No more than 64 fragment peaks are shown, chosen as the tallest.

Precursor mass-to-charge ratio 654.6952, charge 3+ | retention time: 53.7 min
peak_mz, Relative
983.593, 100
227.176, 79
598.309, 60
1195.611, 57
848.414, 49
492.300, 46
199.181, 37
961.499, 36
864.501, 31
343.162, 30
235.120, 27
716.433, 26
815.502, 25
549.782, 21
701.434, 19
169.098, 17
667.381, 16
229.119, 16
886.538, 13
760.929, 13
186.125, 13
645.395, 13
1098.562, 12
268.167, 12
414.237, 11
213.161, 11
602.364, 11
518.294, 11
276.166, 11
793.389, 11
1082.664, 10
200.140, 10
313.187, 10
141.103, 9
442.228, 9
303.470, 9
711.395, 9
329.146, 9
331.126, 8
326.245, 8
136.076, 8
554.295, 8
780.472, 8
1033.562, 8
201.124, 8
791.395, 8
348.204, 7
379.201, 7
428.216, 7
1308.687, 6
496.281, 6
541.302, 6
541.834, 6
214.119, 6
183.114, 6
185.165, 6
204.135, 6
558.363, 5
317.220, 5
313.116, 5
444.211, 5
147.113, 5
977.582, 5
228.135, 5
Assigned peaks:
201.124 → a2
229.119 → b2
276.166 → y2
313.187 → internal NVV
329.146 → internal DNV
331.126 → internal GSAD
343.162 → b3
348.204 → internal LPH
414.237 → a4
428.216 → internal DNVV
442.228 → b4
518.294 → y4
541.302 → b5
549.782 → y10++
598.309 → y11++
711.395 → y13++
760.929 → y14++
791.395 → y7
848.414 → y8
961.499 → y9
1098.562 → y10
1195.611 → y11
1308.687 → y12
Best hit: LDNVVILPHIGSADIETR (99%)
Modifications: none
Formula: C86H144N24O28
Mass error: +2.8 ppm
Matched intensity: 38%
Bond coverage: 12 of 17
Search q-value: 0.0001
Residues whose order the peaks leave open: L1-D2, S12-D14, I15-E16, T17-R18
Apparently also in the isolation window: ILVPAVASGAIIGK/2 at m/z 654.92, with y1 147.113, y2 204.135, b2 227.176, y3 317.220, b3 326.245, y6 558.363, y7 645.395, y8 716.433, y9 815.502, y10 886.538, y11 983.593, y12 1082.664

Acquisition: The sample comes from Drosophila melanogaster. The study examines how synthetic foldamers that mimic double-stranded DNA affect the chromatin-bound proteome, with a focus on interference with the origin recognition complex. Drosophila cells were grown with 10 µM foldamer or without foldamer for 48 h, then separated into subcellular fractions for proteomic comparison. Sample conditions: material: cultured cells; medium: Schneider's Drosophila medium; time: 48 h. The digesting enzyme was trypsin. Run on Q Exactive HF, fragmented with HCD.